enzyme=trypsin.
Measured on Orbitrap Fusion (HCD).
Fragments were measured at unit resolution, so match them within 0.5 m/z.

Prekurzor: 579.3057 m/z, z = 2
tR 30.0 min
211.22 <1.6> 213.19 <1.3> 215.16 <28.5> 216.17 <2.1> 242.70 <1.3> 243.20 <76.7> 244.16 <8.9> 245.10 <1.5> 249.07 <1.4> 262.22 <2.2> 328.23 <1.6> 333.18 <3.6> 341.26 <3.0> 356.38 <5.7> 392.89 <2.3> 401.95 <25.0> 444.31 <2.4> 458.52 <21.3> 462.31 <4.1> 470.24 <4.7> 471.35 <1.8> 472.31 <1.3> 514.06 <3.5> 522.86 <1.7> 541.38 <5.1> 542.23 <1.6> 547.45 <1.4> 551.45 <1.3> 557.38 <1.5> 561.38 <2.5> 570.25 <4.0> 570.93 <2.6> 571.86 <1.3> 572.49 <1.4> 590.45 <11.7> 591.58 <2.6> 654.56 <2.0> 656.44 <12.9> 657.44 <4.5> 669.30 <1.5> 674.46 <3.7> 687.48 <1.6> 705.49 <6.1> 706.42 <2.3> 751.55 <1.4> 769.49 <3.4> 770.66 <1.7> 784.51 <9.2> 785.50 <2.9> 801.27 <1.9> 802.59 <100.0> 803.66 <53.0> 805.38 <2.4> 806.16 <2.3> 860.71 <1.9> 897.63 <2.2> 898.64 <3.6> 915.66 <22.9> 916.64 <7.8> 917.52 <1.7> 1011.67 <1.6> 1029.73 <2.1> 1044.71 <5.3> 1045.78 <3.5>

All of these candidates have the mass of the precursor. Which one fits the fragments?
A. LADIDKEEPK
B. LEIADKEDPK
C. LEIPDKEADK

LEIPDKEADK, choice C. b and y ions matched in the spectrum: 8 for A, 11 for B and 14 for C.

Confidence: 0.99
Interpreted peaks: y7 = 802.59, b2 = 243.20, y7 M+1 = 803.66, a2 = 215.16, y7^2 = 401.95, y8 = 915.66, y8^2 = 458.52, y5 = 590.45, y7-18 = 784.51, y8 M+1 = 916.64, y6 = 705.49, b3 = 356.38, y9 = 1044.71, y4 = 462.31, y3 = 333.18, y8-17 = 898.64, y9 M+1 = 1045.78, y5 M+1 = 591.58, y4-18 = 444.31, y6 M+1 = 706.42, y2 = 262.22, y8-18 = 897.63